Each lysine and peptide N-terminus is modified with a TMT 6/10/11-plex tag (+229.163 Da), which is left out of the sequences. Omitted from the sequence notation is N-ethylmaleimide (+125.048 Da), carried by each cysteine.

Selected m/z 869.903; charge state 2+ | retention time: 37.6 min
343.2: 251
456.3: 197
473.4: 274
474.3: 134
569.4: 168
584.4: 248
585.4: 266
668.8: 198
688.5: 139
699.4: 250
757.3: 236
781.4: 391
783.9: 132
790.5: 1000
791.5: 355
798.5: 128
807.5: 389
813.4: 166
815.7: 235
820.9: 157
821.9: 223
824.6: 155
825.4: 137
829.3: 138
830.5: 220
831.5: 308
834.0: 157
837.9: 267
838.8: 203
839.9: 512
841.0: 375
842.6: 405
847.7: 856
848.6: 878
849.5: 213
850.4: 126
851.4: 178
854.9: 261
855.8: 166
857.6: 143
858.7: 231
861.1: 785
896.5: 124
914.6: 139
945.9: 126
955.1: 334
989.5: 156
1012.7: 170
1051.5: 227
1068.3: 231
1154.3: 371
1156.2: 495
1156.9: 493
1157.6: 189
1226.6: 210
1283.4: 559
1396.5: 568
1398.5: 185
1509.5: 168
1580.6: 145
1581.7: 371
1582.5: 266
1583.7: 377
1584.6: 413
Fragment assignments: 1154.3 is y7 | 1283.4 is y8 | 1396.5 is y9 | 343.2 is b1 | 456.3 is b2 | 585.4 is b3 | 813.4 is b4 | 914.6 is b5 | 1051.5 is b6 | 668.8 is b8^2 | 896.5 is b5-H2O | 861.1 is prec-H2O^2
Peptide: IIECTHCGCR (confidence 99%)
PTMs: only the fixed ones; Elemental formula: C70[13C]4H116N19[15N]O22S3; Monoisotopic mass: 1737.7840 Da; Cleavages seen: 7 of 9; Protein match: Protein BUD31 homolog (Bud31, Q6PGH1); Species: Mus musculus; Neutral mass: 1737.791 Da

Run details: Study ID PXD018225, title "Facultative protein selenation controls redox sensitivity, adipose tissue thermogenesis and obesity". The sample was prepared from Mus musculus. Digestion was done with trypsin. The mass spectrometer used was LTQ Orbitrap Velos, with CID as the fragmentation method. Expect fragment mass errors of up to 0.5 m/z.